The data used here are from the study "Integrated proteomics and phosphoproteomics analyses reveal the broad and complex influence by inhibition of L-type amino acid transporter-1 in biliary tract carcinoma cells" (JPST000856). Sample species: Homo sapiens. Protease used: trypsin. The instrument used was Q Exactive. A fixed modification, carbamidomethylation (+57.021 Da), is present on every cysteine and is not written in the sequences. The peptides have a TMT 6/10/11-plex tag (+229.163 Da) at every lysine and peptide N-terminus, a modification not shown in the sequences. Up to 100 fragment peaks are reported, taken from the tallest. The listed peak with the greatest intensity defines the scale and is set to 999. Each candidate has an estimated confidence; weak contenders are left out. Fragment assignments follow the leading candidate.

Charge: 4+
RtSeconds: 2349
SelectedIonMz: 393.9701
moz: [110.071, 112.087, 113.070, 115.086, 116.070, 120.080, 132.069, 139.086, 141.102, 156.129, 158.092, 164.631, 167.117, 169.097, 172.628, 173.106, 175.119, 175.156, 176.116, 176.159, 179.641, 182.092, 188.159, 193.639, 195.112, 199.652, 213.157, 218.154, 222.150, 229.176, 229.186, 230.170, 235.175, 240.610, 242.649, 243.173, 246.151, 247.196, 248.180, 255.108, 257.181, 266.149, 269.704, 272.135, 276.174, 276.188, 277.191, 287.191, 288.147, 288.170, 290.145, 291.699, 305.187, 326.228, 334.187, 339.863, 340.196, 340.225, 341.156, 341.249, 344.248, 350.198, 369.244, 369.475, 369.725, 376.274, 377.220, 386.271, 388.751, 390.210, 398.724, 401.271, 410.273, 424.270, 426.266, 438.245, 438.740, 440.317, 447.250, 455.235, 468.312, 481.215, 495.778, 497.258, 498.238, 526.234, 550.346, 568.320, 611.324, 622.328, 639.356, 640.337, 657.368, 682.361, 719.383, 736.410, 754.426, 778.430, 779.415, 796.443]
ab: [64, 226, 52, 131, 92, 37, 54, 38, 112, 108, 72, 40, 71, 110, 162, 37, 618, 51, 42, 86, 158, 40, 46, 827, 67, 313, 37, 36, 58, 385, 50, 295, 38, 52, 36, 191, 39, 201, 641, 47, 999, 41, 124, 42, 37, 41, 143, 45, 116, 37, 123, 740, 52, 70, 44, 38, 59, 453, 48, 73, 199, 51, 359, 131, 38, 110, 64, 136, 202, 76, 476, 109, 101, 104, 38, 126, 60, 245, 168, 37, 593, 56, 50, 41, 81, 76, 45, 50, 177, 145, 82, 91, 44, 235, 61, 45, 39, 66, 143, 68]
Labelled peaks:
112.087	Imm-R-NH3
158.092	y1-NH3
175.119	y1
193.639	b1²⁺
230.170	whole tag
243.173	b2²⁺
266.149	internal PPA
272.135	y2-H2O
290.145	y2
291.699	b3²⁺
340.225	b4²⁺
350.198	y6-H3PO4²⁺
369.475	parent-H3PO4⁴⁺
369.725	parent-H3PO4⁴⁺ M+1
386.271	b1
388.751	b5²⁺
398.724	y7-H3PO4²⁺
424.270	b6²⁺
447.250	y8-H3PO4²⁺
468.312	b2-NH3
495.778	y9-H3PO4²⁺
796.443	y7-H3PO4
Rank 1: RVPPPALS(+79.97)RDR (99%)
Modifications: phosphorylation on S8 | Elemental formula: C62[13C]4H115N21[15N]O20P | Precursor error: +0.8 ppm | Matched intensity: 40%